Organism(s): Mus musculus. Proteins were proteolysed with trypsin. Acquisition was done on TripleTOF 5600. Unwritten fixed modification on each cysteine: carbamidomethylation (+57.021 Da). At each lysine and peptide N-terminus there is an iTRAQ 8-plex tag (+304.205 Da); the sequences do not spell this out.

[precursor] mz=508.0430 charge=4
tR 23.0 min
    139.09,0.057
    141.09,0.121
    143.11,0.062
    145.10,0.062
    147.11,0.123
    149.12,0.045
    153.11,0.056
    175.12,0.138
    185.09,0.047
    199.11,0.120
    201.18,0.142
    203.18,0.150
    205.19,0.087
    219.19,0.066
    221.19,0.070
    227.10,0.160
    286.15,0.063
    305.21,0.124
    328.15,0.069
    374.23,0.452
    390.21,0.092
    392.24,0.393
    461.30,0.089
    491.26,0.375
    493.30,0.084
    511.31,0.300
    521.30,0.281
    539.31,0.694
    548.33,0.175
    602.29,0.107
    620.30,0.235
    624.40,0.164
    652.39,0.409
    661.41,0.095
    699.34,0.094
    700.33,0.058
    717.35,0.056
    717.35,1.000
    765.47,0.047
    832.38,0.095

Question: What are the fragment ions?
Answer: [(175.12, "y1"), (390.21, "y3"), (491.26, "y4"), (620.30, "y5"), (717.35, "y6"), (832.38, "y7"), (392.24, "b1"), (539.31, "b2"), (652.39, "b3"), (286.15, "y2-NH3"), (602.29, "y5-H2O"), (699.34, "y6-H2O"), (700.33, "y6-NH3"), (521.30, "b2-H2O"), (511.31, "a2"), (624.40, "a3"), (199.11, "int. PE-CO"), (227.10, "int. PE"), (328.15, "int. PET"), (548.33, "int. KD"), (661.41, "int. LKD")]

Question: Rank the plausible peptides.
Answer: SFLLKDPETSQR
Confidence in the match: secure